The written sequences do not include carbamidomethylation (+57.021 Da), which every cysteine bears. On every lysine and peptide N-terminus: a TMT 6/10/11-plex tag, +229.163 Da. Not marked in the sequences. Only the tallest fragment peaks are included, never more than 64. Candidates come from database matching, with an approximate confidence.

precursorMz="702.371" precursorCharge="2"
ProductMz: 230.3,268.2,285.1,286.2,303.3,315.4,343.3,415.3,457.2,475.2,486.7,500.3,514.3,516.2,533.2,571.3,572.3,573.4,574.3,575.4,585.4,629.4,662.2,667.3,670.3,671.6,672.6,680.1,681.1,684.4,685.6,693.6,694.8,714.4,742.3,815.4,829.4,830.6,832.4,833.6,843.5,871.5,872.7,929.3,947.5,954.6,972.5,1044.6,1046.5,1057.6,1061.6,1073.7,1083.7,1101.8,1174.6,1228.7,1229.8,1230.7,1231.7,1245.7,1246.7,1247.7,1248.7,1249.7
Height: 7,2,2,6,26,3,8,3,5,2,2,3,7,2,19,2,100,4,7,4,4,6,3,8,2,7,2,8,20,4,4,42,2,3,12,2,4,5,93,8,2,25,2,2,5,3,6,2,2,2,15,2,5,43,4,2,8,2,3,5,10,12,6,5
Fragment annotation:
303.3 y_2
533.2 y_4
662.2 y_5
832.4 y_7
947.5 y_8
1061.6 y_9
343.3 b_1
457.2 b_2
572.3 b_3
629.4 b_4
742.3 b_5
871.5 b_6
972.5 b_7
1101.8 b_8
1229.8 b_9
286.2 y_2-NH3
415.3 y_3-NH3
516.2 y_4-NH3
1044.6 y_9-NH3
954.6 b_7-H2O
1083.7 b_8-H2O
315.4 a_1
843.5 a_6
1073.7 a_8
693.6 prec-H2O^2
573.4 b_3 13C
872.7 b_6 13C
1230.7 b_9 13C
Candidate sequences: {"LNDGIETEQR": "99%"}
Modifications: only the fixed ones
Chemical formula: C55[13C]4H99N16[15N]O22
Intensity explained: 73%
Backbone bonds with an ion: 9 of 9
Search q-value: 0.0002
Source protein: IQ calmodulin-binding motif protein (PAPYR_9653, A0ABQ8U7X8)
Residues: 164-173
Protein's organism: Paratrimastix pyriformis
Order taken from the database: none

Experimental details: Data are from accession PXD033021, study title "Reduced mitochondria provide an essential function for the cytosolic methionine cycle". Species sampled: Paratrimastix pyriformis. Experimental condition: material: cells; tmt channels: differential centrifugation subcellular fractions (LOPIT). Peptides were generated by digestion with trypsin. Data were collected with CID fragmentation on Orbitrap Fusion. Fragment m/z values are accurate only to about 0.5.